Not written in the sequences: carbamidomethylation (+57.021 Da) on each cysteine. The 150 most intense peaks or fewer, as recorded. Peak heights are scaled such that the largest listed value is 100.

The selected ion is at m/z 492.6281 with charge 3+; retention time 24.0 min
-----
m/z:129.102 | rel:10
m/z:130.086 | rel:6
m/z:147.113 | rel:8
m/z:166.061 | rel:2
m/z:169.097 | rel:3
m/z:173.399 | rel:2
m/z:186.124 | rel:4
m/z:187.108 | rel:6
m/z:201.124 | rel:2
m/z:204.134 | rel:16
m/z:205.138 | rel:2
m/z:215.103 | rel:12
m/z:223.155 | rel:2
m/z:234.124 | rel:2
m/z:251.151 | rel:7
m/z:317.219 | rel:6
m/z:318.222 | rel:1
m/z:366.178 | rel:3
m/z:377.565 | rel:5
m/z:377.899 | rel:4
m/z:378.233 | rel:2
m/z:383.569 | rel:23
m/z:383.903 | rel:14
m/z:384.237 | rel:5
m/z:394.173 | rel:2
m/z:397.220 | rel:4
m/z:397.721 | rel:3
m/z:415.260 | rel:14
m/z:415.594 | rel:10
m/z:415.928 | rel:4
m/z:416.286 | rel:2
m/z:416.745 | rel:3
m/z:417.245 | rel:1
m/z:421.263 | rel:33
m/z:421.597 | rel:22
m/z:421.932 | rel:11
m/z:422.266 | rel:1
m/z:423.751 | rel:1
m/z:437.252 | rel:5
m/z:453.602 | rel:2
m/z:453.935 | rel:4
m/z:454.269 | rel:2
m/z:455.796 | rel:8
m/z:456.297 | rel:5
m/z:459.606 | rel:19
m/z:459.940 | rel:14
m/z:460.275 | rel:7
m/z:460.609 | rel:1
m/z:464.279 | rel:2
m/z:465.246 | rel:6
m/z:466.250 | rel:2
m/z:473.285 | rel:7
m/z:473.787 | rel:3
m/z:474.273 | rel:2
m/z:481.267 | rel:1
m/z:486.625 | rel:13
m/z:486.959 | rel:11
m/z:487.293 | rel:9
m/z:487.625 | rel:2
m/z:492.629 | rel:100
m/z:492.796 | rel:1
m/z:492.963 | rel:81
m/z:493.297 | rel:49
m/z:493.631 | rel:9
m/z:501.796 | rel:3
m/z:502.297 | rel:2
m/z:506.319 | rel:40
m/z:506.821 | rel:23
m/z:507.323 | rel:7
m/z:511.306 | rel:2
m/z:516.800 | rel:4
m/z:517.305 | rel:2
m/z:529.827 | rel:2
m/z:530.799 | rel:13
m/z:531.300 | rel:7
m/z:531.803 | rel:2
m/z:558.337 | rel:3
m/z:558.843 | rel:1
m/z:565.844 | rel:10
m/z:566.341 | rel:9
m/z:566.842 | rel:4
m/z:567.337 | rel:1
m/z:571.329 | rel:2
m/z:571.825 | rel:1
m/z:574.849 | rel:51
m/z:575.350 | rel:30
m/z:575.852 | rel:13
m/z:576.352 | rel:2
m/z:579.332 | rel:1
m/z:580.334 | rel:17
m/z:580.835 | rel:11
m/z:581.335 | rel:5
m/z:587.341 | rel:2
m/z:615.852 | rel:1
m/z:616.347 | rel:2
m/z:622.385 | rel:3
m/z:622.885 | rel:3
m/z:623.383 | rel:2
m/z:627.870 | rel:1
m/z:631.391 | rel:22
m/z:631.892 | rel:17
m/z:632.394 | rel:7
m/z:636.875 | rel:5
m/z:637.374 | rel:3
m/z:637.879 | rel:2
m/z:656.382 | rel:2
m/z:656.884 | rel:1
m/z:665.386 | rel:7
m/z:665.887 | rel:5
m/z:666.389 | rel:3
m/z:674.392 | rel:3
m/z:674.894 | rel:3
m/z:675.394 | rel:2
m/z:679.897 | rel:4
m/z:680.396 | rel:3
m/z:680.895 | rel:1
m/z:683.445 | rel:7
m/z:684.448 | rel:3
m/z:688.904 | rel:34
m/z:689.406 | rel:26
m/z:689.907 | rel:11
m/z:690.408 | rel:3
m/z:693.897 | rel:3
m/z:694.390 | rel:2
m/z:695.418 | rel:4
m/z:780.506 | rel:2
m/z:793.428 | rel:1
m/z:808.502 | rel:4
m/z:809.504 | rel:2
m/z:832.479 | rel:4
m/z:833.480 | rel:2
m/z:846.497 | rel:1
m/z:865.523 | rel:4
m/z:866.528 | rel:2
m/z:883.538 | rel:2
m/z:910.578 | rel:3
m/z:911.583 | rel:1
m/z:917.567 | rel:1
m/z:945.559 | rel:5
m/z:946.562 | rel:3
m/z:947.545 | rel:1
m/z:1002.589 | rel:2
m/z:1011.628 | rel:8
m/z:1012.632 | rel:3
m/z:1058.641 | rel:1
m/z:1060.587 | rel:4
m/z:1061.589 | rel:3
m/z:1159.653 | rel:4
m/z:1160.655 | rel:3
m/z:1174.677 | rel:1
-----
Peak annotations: 129.102 [y1-H2O+], 130.086 [y1-NH3+], 147.113 [y1+], 186.124 [y2-H2O+], 187.108 [a2+], 204.134 [y2+], 205.138 [y2+ M+1], 215.103 [b2+], 223.155 [int(IH-CO)], 251.151 [int(IH)], 317.219 [y3+], 318.222 [y3+ M+1], 366.178 [int(DIH)], 383.569 [y11+++], 383.903 [y11+++ M+1], 384.237 [y11+++ M+2], 397.220 [b7++], 397.721 [b7++ M+1], 416.286 [y4+], 421.263 [y12+++], 421.597 [y12+++ M+1], 421.932 [y12+++ M+2], 422.266 [y12+++ M+3], 437.252 [a4+], 455.796 [y9++], 456.297 [y9++ M+1], 459.606 [y13+++], 459.940 [y13+++ M+1], 460.275 [y13+++ M+2], 460.609 [y13+++ M+3], 465.246 [b4+], 466.250 [int(HTAR)], 486.625 [prec-H2O+++], 486.959 [prec-H2O+++ M+1], 487.293 [prec-H2O+++ M+2], 487.625 [prec-H2O+++ M+3], 492.629 [prec+++], 492.963 [prec+++ M+1], 493.297 [prec+++ M+2], 493.631 [prec+++ M+3], 506.319 [y10++], 506.821 [y10++ M+1], 507.323 [y10++ M+2], 530.799 [b10++], 531.300 [b10++ M+1], 531.803 [b10++ M+2], 565.844 [y11-H2O++], 566.341 [y11-H2O++ M+1], 566.842 [y11-H2O++ M+2], 571.329 [b11-H2O++], 574.849 [y11++], 575.350 [y11++ M+1], 575.852 [y11++ M+2], 576.352 [y11++ M+3], 580.334 [b11++], 580.835 [b11++ M+1], 581.335 [b11++ M+2], 622.385 [y12-H2O++], 622.885 [y12-H2O++ M+1], 623.383 [y12-H2O++ M+2], 627.870 [b12-H2O++], 631.391 [y12++], 631.892 [y12++ M+1], 632.394 [y12++ M+2], 636.875 [b12++], 637.374 [b12++ M+1], 637.879 [b12++ M+2], 656.382 [b13-H2O++], 656.884 [b13-H2O++ M+1], 665.386 [b13++], 665.887 [b13++ M+1], 666.389 [b13++ M+2], 679.897 [y13-H2O++], 680.396 [y13-H2O++ M+1], 680.895 [y13-H2O++ M+2], 683.445 [y7+], 684.448 [y7+ M+1], 688.904 [y13++], 689.406 [y13++ M+1], 689.907 [y13++ M+2], 690.408 [y13++ M+3], 793.428 [b7+], 910.578 [y9+], 911.583 [y9+ M+1], 1011.628 [y10+], 1012.632 [y10+ M+1], 1060.587 [b10+], 1061.589 [b10+ M+1], 1159.653 [b11+], 1160.655 [b11+ M+1]
Rank 1: VDIHTARPGIVIGK
Chance of being right: 0.99
Modifications: none; Cleavages seen: 10 of 13; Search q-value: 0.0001; Protein: Small ribosomal subunit protein uS3 (rpsC, A0A0D8FWT4); Species: Ferrimicrobium acidiphilum; Order taken from the database: A6-R7, P8-I10

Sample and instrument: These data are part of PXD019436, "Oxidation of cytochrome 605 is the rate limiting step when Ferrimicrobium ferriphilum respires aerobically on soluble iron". In terms of species, the sample is from Ferrimicrobium acidiphilum DSM 19497. Experimental condition: run type: fraction series; strain: DSM 19497; material: cells; fraction: basic reverse phase fraction 10. Proteolysis was carried out with trypsin. Mass spectrometer Orbitrap Fusion, fragmentation HCD.